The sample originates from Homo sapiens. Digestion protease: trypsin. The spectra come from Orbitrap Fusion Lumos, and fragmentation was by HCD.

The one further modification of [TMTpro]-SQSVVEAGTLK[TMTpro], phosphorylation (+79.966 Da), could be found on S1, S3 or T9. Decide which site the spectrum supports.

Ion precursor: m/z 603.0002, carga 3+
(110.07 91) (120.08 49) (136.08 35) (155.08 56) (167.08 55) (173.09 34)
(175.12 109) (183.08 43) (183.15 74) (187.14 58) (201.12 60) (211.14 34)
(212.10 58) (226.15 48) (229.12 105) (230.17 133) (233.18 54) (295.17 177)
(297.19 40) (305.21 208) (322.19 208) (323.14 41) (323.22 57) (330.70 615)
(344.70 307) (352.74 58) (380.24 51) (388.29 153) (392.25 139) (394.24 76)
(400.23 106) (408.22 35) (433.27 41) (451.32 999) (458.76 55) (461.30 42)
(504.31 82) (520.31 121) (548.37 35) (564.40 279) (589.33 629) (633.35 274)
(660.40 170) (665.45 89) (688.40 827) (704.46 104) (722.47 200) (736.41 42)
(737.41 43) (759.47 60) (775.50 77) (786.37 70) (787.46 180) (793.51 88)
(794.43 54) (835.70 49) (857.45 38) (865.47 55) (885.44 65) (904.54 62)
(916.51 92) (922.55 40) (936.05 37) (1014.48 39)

Site assignment: S3 ([TMTpro]-SQS[Phospho]VVEAGTLK[TMTpro]). The signal assigned to b1 at 392.25 and b2 at 520.31 is compatible with S3 and not with S1. When tested against y3 at 665.45, y4 at 722.47 and y5 at 793.51, the placement at S3 holds and the placement at T9 does not.

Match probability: 99%
Marked peaks:
451.32: y1
564.40: y2
665.45: y3
722.47: y4
793.51: y5
922.55: y6
392.25: b1
520.31: b2
786.37: b4
885.44: b5
1014.48: b6
704.46: y4-H2O
352.74: y4-H2O++
775.50: y5-H2O
904.54: y6-H2O
589.33: b3-H3PO4
688.40: b4-H3PO4
787.46: b5-H3PO4
916.51: b6-H3PO4
857.45: a5
201.12: int(VE-CO)
229.12: int(VE)
305.21: cleaved tag